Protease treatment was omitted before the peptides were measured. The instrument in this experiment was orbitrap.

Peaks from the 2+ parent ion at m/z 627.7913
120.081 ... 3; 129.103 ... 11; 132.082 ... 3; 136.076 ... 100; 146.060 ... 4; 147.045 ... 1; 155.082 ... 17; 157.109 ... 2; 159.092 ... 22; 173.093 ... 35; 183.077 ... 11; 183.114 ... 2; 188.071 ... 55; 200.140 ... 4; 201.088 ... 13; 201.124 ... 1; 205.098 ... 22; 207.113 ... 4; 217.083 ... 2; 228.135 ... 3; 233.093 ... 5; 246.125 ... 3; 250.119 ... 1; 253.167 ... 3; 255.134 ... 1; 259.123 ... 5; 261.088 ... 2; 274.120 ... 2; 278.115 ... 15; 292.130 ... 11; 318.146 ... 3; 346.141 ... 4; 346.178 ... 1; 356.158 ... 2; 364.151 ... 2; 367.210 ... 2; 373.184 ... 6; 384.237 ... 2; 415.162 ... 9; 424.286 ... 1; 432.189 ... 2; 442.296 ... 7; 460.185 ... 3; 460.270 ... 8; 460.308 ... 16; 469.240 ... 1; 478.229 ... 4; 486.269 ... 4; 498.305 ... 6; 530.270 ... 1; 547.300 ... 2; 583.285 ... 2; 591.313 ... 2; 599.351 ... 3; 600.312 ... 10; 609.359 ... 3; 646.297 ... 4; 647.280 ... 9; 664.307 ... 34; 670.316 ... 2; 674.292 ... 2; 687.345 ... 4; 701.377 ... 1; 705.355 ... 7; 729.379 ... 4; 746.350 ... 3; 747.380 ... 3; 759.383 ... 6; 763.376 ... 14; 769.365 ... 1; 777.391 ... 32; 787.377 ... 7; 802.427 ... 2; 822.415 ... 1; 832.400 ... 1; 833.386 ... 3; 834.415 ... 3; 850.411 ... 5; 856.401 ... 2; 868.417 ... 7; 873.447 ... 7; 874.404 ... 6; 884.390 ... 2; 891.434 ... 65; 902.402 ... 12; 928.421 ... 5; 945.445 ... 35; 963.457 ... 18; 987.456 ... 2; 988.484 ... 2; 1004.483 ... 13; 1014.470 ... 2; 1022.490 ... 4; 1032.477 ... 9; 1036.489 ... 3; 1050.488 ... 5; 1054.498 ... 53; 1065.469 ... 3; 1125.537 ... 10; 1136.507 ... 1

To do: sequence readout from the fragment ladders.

A precursor at m/z 627.7913 with charge 2+ means a neutral mass of 1253.568 Da.

Beginning at water plus a proton (19.018), read the y ions from the C-terminus:
y1 205.098: +186.080 = W
y2 292.130: +87.032 = S
y ion 664.307: +372.177 = tentatively W + W
y ion 777.391: +113.084 = L/I
y ion 891.434: +114.043 = N
y ion 1054.498: +163.064 = Y
y ion 1125.537: +71.039 = A
From the last y ion to the intact peptide (MH+): 129.04 = E

b ladder, starting at 1.007 for a proton, read from the N-terminus:
b2 201.088: +200.081 = a gap that fits A + E, or C + P (order open)
b3 364.151: +163.063 = Y
b ion 747.380: +383.229 = a gap (residues unknown)
b ion 963.457: +216.077 = a gap that fits C + L/I, or D + T, or E + S (order open)
b ion 1050.488: +87.031 = S
The last b ion falls 186.08 short of MH+ minus water, which corresponds to W

From b 747.380, y 664.307 and the neutral mass: 156.10 = R

Result: EAYNLR(216.077 Da)SW, incomplete where a mass is shown. Read L as L or I.

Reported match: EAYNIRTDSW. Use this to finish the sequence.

216.077 Da is TD, whose residues add up to 216.075.
Calculated mass 1253.568 Da; observed 1253.568 Da.

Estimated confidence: confident
Peak labels: 205.098 is y1 | 292.130 is y2 | 664.307 is y5 | 777.391 is y6 | 891.434 is y7 | 1054.498 is y8 | 1125.537 is y9 | 201.088 is b2 | 364.151 is b3 | 747.380 is b6 | 963.457 is b8 | 1050.488 is b9 | 274.120 is y2-H2O | 646.297 is y5-H2O | 647.280 is y5-NH3 | 759.383 is y6-H2O | 874.404 is y7-NH3 | 1036.489 is y8-H2O | 183.077 is b2-H2O | 346.141 is b3-H2O | 460.185 is b4-H2O | 945.445 is b8-H2O | 1032.477 is b9-H2O | 173.093 is a2 | 1022.490 is a9 | 200.140 is internal NI-CO | 217.083 is internal TD | 228.135 is internal NI | 250.119 is internal YN-CO | 278.115 is internal YN | 373.184 is internal RTD | 384.237 is internal NIR | 486.269 is internal IRTD | 547.300 is internal YNIR | 136.076 is Y immonium | 159.092 is W immonium